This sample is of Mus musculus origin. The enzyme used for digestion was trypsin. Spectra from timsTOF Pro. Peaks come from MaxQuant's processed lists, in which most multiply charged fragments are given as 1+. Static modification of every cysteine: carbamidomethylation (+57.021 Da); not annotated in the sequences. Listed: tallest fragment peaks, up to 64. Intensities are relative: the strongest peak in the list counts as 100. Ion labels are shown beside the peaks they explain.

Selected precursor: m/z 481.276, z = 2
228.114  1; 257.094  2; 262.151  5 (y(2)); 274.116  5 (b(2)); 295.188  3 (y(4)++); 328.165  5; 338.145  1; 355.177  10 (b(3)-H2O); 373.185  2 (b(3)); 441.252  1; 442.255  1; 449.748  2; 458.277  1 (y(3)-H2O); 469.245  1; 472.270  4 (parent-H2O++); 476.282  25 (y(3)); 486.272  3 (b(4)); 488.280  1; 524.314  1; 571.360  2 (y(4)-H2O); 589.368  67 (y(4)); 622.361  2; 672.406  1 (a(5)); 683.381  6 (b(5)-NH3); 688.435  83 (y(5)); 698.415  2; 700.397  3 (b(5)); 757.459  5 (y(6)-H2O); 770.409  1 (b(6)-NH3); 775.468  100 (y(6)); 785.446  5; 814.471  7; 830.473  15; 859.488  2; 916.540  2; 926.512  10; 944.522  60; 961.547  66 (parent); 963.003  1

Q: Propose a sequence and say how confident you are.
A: WSVLK[hydroxyisobutyryl]SR (prob. 90%)

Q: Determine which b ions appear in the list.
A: b2, b3, b4 and b5.

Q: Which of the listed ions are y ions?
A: y2, y3, y4, y5 and y6.